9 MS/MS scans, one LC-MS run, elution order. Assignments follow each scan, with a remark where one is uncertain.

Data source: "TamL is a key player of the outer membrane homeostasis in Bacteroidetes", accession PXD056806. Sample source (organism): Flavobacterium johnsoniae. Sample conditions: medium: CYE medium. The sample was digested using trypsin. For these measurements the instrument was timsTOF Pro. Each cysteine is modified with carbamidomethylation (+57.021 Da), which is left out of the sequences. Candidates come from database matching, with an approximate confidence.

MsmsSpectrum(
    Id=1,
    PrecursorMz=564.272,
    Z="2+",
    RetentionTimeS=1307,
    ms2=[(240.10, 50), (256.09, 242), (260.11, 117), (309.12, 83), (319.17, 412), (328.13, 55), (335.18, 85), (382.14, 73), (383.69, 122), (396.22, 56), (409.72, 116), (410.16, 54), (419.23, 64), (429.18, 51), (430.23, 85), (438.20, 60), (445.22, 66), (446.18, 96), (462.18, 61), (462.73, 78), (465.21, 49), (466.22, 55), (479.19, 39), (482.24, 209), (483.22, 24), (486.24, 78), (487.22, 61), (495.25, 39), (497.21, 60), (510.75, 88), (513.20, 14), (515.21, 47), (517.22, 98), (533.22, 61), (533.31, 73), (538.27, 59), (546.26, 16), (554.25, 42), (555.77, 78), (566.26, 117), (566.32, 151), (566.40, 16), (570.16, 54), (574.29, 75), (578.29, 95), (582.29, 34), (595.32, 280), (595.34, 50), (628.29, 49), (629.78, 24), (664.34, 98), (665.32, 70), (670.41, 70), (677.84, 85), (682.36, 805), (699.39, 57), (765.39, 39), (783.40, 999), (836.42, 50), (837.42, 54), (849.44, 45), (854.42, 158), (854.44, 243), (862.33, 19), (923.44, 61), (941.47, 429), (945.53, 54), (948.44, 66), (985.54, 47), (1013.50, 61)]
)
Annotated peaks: 256.09 [b3-H2O], 319.17 [y3], 383.69 [y7-NH3++], 446.18 [b5], 462.73 [y9-NH3++], 465.21 [y4-NH3], 482.24 [y4], 515.21 [b6-H2O], 533.22 [b6], 555.77 [prec-NH3++], 578.29 [y5-NH3], 595.32 [y5], 628.29 [b7-H2O], 664.34 [y6-H2O], 665.32 [y6-NH3], 682.36 [y6], 765.39 [y7-H2O], 783.40 [y7], 836.42 [y8-H2O], 837.42 [y8-NH3], 854.44 [y8], 923.44 [y9-H2O], 941.47 [y9]
Top candidate: DASATSIYGSR
Confidence: 0.99
Competing matches: none
PTMs: none; Cleavages seen: 7 of 10

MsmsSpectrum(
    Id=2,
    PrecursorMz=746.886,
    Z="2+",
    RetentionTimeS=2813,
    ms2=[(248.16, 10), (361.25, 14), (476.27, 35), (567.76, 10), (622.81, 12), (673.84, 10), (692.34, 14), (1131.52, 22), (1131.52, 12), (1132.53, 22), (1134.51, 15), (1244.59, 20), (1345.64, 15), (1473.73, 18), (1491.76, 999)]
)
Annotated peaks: 248.16 [y2], 361.25 [y3], 476.27 [y4], 673.84 [b11++], 1132.53 [b9]
Top candidate: HIYTPEYIDLTK
Confidence: 0.90
Competing matches: none
PTMs: none; Cleavages seen: 4 of 11; From protein: tRNA1(Val) (adenine(37)-N6)-methyltransferase (Fjoh_1299, A5FKD7)

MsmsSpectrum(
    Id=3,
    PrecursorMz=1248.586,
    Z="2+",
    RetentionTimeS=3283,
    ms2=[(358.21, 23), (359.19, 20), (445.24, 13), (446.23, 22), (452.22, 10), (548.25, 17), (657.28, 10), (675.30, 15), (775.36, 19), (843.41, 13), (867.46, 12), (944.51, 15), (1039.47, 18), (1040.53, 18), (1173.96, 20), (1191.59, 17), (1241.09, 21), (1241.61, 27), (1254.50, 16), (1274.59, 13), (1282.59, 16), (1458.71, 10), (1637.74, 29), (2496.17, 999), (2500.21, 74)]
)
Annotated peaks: 359.19 [y3], 446.23 [y4], 657.28 [y6-NH3], 775.36 [y7], 843.41 [b8], 1039.47 [y9], 2496.17 [prec]
Top candidate: LNGTTNEIVGTDEITYTNNSPDK
Confidence: 0.60
Competing matches: none

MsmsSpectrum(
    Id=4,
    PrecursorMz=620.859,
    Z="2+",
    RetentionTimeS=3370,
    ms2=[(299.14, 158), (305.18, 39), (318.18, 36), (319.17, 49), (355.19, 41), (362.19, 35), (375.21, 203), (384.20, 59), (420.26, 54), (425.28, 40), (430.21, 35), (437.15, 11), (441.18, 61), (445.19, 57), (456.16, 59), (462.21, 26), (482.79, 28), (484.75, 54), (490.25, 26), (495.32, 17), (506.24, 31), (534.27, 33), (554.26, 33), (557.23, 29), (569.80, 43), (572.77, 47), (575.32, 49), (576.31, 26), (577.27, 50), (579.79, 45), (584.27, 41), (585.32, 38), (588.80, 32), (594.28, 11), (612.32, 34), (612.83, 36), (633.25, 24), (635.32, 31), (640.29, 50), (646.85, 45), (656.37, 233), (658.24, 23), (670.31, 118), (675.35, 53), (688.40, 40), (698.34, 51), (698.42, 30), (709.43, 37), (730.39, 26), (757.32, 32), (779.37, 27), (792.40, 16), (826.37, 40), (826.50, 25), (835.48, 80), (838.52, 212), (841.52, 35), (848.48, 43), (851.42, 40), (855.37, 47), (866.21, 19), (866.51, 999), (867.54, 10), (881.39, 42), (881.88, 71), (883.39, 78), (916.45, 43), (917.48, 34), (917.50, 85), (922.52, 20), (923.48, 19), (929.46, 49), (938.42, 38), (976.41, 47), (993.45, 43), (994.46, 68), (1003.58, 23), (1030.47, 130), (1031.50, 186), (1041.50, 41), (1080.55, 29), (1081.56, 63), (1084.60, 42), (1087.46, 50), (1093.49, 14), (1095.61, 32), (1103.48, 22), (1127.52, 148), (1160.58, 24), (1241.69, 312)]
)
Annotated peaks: 375.21 [y3], 425.28 [int TIPI], 656.37 [b6], 698.42 [y6], 838.52 [a8], 848.48 [b8-H2O], 866.51 [b8], 1084.60 [y10]
Top candidate: RGEVTIPIPMK
Confidence: 0.90
Competing matches: none
PTMs: none; Cleavages seen: 4 of 10; From protein: Transporter, CPA2 family (SAMN05444388_102598, A0A1M6WLL9)

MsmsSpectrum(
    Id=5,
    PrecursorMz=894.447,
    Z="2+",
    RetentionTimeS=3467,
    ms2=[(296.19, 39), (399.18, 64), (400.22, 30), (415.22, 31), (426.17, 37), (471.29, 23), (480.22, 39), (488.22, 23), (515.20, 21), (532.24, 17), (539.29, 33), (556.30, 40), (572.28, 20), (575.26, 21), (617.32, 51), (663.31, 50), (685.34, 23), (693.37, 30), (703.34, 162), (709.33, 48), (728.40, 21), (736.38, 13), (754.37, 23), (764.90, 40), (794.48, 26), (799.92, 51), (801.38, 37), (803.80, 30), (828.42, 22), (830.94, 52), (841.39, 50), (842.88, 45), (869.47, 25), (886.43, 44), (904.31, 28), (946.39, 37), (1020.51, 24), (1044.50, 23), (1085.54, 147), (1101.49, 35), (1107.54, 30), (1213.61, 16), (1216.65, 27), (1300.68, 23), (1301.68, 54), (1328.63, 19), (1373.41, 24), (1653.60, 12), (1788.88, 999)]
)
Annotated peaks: 488.22 [b4], 617.32 [y5], 685.34 [b6-H2O], 703.34 [b6], 1085.54 [y9], 1300.68 [y11]
Top candidate: MEINSKPEELDVLDR
Confidence: 0.60
Competing matches: none

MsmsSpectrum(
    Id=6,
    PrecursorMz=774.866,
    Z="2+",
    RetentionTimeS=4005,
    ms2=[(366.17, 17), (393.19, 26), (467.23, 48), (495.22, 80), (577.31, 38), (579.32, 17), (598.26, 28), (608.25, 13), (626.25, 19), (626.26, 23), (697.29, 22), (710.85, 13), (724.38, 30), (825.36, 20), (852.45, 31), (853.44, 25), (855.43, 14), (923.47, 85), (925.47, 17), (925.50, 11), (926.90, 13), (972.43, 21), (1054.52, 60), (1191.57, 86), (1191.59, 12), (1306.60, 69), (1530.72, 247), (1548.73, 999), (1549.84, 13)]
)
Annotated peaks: 393.19 [y3], 495.22 [b4], 577.31 [y5], 598.26 [a5], 608.25 [b5-H2O], 626.26 [b5], 697.29 [b6], 724.38 [y6], 825.36 [b7], 852.45 [y7], 923.47 [y8], 972.43 [b8], 1054.52 [y9], 1191.57 [y10], 1306.60 [y11], 1548.73 [prec]
Top candidate: ELDHMAQFLAMSR
Confidence: 0.99
Competing matches: none
PTMs: none; Cleavages seen: 8 of 12; From protein: Xylose isomerase (xylA, A0A1J7CRB4)

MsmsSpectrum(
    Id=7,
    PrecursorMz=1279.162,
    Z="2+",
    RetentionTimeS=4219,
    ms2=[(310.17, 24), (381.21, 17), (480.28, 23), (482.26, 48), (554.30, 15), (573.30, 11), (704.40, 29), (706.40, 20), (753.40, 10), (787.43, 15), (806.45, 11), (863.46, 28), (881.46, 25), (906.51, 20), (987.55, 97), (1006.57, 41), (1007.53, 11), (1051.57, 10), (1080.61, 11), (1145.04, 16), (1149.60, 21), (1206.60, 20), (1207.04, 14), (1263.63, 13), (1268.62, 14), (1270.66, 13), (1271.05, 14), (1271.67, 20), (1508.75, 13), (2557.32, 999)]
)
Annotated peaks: 310.17 [y2], 381.21 [y3], 482.26 [y4], 573.30 [b5-H2O], 704.40 [b6], 787.43 [b7-H2O], 906.51 [b8], 987.55 [b9-H2O], 1270.66 [prec-NH3++], 2557.32 [prec]
Top candidate: YVLSQITTVGQTSEGLGAAQATAYK
Confidence: 0.60
Competing matches: none

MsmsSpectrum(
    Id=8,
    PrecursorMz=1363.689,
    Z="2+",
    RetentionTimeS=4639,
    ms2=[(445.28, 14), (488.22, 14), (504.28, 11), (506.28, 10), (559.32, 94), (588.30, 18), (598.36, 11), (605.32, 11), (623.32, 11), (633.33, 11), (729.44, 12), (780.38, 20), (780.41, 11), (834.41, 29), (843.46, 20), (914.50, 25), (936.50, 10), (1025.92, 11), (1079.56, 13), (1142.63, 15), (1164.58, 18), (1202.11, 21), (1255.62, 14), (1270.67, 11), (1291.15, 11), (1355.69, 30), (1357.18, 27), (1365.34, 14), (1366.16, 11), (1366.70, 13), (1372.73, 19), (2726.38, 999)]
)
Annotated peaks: 445.28 [y4], 504.28 [b4], 559.32 [y5], 633.33 [b5], 729.44 [y7], 780.38 [b6], 834.41 [b7-NH3], 843.46 [y8], 914.50 [y9], 1142.63 [y11], 1270.67 [y12], 1355.69 [b11], 2726.38 [prec]
Top candidate: LYNLEFAQVNYTQDIANGINLNAK
Confidence: 0.90
Competing matches: none
PTMs: none; Cleavages seen: 11 of 23; From protein: Carboxypeptidase-like regulatory domain-containing protein (Fjoh_0129, A5FNP6)

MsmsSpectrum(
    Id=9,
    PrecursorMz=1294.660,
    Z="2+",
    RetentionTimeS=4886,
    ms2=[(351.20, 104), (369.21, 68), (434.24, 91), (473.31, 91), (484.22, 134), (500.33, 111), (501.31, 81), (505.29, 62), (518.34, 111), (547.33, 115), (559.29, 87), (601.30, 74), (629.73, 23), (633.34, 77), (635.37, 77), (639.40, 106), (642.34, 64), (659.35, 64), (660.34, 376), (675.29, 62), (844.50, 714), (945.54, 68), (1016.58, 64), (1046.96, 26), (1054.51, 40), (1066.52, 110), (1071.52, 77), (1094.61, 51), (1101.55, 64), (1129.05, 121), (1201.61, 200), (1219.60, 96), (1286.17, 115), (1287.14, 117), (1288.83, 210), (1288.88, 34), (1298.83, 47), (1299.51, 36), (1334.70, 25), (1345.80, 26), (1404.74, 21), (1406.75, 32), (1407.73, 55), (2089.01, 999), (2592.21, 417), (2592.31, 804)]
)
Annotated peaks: 369.21 [b4-H2O], 434.24 [y4], 547.33 [y5], 660.34 [b6], 844.50 [y8], 945.54 [y9], 1016.58 [y10], 1071.52 [b10], 1101.55 [y21++], 1201.61 [y23++], 2089.01 [y20]
Top candidate: SVTVICPNAEIADAMATPISIMGVK
Confidence: 0.90
Competing matches: none
PTMs: only the fixed ones; Cleavages seen: 10 of 24; From protein: FAD:protein FMN transferase (SAMN05444388_1258, A0A1M5W805)